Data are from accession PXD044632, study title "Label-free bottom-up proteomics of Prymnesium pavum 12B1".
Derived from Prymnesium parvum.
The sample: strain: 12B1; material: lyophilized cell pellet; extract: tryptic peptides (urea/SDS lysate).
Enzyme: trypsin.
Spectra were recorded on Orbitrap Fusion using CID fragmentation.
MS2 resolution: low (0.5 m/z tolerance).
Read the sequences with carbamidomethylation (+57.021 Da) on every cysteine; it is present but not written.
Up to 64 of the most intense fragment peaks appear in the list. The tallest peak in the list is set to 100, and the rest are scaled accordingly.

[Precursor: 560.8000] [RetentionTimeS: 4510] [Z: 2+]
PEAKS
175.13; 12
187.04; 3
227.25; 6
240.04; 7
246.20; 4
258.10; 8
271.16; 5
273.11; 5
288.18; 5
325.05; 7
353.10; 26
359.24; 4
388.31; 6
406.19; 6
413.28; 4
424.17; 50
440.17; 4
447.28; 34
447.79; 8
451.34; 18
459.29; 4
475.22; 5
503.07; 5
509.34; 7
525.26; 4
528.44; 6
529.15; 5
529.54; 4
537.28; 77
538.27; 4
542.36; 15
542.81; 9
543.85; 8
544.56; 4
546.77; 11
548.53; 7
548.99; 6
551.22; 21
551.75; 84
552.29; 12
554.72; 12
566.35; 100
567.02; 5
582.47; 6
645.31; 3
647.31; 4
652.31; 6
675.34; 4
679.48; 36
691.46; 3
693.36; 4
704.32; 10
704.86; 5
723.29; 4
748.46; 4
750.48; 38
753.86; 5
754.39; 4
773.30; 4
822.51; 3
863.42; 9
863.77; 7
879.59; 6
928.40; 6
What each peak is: y1 +R (175.13), y2 +I (288.18), y3 +Y (451.34), y4 +D (566.35), y5 +I (679.48), y6 +A (750.48), y7 +I (863.42), b2 +EQ (258.10), b3-H2O (353.10), b4-H2O (424.17), b5-H2O (537.28), b6-H2O (652.31), parent-H2O^2 (551.75)
Leading candidate: EQIAIDYIR
Estimated probability: 99%
Mods: none; Error: -6.2 ppm; Intensity explained: 58%; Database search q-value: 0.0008; From protein: GMP synthase (glutamine-hydrolyzing) (AB1Y20_015464, A0AB34K0I9); Position in protein: 200-208; Neutral mass: 1119.585 Da